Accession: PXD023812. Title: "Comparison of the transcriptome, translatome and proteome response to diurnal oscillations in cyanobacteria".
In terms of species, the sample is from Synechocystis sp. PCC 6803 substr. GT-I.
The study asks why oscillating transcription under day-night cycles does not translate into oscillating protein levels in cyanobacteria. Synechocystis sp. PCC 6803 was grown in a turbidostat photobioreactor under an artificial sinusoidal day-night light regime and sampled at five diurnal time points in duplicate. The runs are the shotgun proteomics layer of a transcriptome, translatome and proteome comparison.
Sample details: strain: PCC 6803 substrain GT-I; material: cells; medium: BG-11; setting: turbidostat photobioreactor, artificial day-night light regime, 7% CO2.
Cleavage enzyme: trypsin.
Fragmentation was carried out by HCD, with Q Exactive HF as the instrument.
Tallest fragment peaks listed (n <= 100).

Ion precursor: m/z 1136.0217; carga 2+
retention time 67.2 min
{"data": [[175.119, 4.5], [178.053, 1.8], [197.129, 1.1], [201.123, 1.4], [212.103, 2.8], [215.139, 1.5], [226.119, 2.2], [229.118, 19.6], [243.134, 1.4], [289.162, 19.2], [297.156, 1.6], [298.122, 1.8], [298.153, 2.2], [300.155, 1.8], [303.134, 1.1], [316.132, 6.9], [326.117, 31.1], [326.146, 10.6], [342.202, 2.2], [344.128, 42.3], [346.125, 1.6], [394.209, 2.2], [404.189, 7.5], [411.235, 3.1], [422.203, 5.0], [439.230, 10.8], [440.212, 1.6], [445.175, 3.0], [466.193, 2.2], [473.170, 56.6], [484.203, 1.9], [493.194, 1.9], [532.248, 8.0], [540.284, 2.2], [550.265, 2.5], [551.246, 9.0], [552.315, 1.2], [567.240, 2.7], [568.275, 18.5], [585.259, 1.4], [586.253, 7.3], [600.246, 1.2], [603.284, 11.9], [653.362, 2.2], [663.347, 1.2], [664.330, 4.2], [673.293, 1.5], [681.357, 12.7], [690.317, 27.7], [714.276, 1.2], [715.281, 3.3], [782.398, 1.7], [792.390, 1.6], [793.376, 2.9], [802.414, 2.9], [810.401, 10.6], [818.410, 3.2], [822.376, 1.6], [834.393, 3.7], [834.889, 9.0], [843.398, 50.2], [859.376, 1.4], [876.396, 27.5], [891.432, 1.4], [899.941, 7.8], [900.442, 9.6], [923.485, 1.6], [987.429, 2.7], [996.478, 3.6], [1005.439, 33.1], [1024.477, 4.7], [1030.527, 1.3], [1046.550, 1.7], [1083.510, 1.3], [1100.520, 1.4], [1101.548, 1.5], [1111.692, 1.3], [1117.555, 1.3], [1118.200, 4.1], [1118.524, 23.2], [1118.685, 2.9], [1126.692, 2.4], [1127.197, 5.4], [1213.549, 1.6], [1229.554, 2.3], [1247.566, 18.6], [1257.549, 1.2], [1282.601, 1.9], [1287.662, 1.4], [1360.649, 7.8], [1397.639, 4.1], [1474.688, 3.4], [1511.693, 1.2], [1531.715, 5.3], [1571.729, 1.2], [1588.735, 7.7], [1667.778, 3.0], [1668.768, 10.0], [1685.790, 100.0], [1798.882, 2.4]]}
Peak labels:
y1 +R 175.119
y2 +N 289.162
y3 +D 404.189
y4 +Q 532.248
y5 +A 603.284
y6 +S 690.317
y7 +W 876.396
y8 +E 1005.439
y9 +I 1118.524
y10 +E 1247.566
y11 +L 1360.649
y12 +N 1474.688
y13 +G 1531.715
y14 +G 1588.735
y15 +P 1685.790
y15++ 843.398
y16 +L 1798.882
y16++ 899.941
b3 +C(pyrocam)TV 344.128
b4 +E 473.170
b5 +L 586.253
b10 1024.477
b15 1668.768
y6-NH3 673.293
y7-NH3 859.376
y8-H2O 987.429
y9-H2O 1100.520
y10-H2O 1229.554
y15-H2O 1667.778
y15-H2O++ 834.393
y15-NH3++ 834.889
y16-NH3++ 891.432
b3-H2O 326.117
a3 316.132
a4 445.175
a10 996.478
int. TV 201.123
int. PGG 212.103
int. EL-CO 215.139
int. VE 229.118
int. EL 243.134
int. PGGN 326.146
int. VEL 342.202
int. PGGNL 439.230
int. PGGNLE 568.275
y16++ isotope 900.442
Candidate: C(pyrocam)TVELPGGNLEIEWSAQDNR, probability 70%